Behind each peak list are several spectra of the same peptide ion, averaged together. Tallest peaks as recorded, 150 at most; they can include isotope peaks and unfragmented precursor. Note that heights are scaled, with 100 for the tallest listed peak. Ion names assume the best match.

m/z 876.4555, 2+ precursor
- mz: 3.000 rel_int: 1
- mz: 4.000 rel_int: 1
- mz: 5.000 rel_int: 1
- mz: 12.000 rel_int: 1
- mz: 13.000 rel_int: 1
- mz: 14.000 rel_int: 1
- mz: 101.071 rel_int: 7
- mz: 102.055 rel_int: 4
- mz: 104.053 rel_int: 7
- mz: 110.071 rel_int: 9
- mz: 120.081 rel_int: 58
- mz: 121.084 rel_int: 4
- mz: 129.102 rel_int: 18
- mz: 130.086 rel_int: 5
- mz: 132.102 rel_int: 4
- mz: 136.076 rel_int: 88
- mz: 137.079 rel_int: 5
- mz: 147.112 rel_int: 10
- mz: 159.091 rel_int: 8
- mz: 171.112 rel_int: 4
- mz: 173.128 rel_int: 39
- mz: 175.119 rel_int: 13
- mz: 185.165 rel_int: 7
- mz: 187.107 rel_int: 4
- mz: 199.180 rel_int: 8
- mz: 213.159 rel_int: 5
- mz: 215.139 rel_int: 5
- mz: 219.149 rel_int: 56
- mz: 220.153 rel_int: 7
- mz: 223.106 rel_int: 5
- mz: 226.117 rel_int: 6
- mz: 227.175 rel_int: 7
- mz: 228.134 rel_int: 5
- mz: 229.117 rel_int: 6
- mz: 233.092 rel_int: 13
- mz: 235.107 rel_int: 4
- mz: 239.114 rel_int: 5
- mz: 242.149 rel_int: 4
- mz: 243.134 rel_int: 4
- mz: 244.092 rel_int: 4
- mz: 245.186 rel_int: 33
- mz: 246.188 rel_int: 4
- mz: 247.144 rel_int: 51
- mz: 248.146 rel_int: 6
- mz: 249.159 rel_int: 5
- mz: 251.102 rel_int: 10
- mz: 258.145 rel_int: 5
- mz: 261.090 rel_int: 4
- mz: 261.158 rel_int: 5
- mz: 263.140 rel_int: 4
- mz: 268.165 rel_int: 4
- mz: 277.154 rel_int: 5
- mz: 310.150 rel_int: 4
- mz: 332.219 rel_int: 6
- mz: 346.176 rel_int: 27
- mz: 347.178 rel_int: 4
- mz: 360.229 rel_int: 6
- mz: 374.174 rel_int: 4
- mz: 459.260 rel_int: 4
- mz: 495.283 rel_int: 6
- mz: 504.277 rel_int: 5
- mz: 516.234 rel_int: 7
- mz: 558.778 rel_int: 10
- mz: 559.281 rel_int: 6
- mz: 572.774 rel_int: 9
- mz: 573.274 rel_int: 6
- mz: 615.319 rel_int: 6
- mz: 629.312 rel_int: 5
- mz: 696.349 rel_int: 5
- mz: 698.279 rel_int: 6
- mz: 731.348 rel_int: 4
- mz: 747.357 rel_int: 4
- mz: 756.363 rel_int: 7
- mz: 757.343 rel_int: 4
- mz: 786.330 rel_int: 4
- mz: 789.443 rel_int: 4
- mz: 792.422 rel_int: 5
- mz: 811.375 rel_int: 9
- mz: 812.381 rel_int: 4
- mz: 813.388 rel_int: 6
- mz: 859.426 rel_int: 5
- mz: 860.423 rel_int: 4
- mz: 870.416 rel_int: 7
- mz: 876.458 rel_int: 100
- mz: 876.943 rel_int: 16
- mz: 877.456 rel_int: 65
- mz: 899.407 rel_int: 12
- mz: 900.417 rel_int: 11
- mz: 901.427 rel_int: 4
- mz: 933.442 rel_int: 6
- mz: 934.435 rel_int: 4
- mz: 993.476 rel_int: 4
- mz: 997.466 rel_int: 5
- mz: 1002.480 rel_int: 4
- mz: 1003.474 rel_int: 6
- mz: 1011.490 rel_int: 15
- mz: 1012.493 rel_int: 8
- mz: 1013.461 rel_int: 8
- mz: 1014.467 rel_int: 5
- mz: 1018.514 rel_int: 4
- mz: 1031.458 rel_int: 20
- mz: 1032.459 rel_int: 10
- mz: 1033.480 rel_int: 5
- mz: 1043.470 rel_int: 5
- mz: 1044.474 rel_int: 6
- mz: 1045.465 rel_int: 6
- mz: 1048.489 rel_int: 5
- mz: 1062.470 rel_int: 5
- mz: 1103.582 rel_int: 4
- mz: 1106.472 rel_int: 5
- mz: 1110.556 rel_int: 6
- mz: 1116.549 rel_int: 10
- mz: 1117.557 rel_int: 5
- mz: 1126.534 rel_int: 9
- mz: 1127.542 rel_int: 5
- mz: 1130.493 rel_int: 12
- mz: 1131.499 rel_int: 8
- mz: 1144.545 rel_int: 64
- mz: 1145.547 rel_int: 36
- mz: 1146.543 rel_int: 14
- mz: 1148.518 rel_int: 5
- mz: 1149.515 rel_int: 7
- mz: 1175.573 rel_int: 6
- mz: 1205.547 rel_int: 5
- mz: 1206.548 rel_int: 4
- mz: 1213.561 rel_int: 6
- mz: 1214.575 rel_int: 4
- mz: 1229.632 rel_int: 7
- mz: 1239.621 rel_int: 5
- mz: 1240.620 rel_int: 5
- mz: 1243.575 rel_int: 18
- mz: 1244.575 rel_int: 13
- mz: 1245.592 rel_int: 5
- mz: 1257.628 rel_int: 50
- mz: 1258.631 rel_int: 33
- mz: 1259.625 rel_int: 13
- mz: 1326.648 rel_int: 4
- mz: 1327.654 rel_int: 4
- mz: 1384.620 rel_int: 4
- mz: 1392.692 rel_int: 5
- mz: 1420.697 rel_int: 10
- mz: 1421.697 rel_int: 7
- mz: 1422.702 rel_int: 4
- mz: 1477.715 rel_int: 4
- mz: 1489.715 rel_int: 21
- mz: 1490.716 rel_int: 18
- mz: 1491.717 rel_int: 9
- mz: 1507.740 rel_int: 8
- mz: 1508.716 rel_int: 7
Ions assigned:
ion	m/z
y1	132.10
y2	245.19
y3	332.22
y4	495.28
y13	1392.69
b2	247.14
b3	360.23
b7	756.36
b8	813.39
b10	1031.46
b10^2+	516.23
b11	1144.55
b11^2+	572.77
b12	1257.63
b12^2+	629.31
b13	1420.70
b14	1507.74
y2-H2O	227.18
b10-H2O	1013.46
b11-H2O	1126.53
b12-H2O	1239.62
b14-H2O	1489.72
a2	219.15
a10	1003.47
a11	1116.55
a12	1229.63
p^2+	876.46
int. VL-CO	185.17
int. VL	213.16
int. YS-CO	223.11
int. YS-H2O	233.09
int. IY-CO	249.16
int. YS	251.10
int. IY	277.15
immonium M	104.05
immonium H	110.07
immonium F	120.08
immonium Y	136.08
immonium F iso1	121.08
immonium Y iso1	137.08
a2 iso1	220.15
y2 iso1	246.19
b2 iso1	248.15
b11^2+ iso1	573.27
b10-H2O iso1	1014.47
b10 iso1	1032.46
a11 iso1	1117.56
b11-H2O iso1	1127.54
b11 iso1	1145.55
b11 iso2	1146.54
b12-H2O iso1	1240.62
b12 iso1	1258.63
b12 iso2	1259.63
b13 iso1	1421.70
b13 iso2	1422.70
b14-H2O iso1	1490.72
b14-H2O iso2	1491.72
Suggested sequence: FVLSN(deam)GHGSMLIYSLL
Match confidence: 0.99
Molecular formula: C81H126N18O23S | Matched intensity: 60% | Backbone bonds with an ion: 10 of 15 | Source protein: Transketolase 1 (tktA, P27302) | Location: 60-75 | Protein's organism: Escherichia coli | Order not shown by the fragments: F1-V2, S4-H7, S9-M10

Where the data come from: The sample originates from Escherichia coli. The experiment used HCD for fragmentation.